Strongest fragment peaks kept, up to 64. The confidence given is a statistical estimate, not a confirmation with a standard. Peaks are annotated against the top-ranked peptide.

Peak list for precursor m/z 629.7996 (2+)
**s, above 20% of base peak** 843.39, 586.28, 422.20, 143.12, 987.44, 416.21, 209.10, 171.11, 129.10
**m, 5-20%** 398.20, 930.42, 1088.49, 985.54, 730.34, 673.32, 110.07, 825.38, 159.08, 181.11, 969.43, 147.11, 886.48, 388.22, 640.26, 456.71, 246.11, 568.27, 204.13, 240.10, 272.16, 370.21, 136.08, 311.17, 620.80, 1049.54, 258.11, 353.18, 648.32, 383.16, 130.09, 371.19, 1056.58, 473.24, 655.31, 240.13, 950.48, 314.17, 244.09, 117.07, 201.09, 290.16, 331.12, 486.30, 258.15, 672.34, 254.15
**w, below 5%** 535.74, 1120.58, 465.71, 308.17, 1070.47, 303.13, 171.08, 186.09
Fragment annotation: -
Rank 1: unidentified

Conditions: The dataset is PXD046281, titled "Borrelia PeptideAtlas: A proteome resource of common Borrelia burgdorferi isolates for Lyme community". This sample is of Borreliella burgdorferi origin. Sample details: run type: fraction series; strain: B31-5A4; extract: total proteome, high pH reversed-phase fractionation; fraction: fraction 5.